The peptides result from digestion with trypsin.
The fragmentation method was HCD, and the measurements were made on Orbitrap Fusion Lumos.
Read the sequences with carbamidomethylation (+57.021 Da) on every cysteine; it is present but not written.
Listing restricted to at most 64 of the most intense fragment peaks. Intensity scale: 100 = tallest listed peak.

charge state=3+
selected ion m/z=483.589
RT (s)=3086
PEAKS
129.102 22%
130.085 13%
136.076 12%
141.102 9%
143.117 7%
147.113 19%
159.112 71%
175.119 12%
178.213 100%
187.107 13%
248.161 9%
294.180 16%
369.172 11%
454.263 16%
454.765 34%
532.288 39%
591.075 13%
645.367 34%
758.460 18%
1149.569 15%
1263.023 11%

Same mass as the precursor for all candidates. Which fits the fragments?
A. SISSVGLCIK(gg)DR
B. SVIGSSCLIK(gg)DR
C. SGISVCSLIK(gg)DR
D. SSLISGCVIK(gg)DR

Answer: B
Count of matched b and y ions: 3 for A, 6 for B, 4 for C and 3 for D.

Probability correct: 99%
Peak assignments: {"175.12": "y1", "532.29": "y3", "645.37": "y4", "758.46": "y5", "1149.57": "y9", "187.11": "b2", "159.11": "a2"}